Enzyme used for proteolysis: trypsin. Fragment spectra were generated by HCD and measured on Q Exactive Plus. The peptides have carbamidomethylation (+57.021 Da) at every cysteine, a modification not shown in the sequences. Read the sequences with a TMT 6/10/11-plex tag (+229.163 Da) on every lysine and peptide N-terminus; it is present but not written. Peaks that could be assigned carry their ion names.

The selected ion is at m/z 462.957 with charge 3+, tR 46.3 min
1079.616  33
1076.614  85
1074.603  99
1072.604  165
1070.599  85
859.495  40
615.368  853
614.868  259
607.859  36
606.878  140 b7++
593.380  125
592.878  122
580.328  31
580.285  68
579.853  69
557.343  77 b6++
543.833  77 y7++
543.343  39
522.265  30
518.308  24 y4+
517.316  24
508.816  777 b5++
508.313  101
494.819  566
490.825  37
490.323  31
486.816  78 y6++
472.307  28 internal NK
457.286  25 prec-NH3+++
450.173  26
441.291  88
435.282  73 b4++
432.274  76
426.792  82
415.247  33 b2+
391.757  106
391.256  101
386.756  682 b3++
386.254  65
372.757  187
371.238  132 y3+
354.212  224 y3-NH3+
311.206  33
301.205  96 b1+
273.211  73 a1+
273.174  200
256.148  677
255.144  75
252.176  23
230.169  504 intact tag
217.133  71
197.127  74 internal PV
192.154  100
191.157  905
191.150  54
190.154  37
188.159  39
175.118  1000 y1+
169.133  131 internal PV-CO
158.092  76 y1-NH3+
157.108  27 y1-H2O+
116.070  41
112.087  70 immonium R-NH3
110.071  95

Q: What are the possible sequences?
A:
  ANKPFPVR 0.99

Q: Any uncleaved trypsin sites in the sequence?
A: No missed cleavages.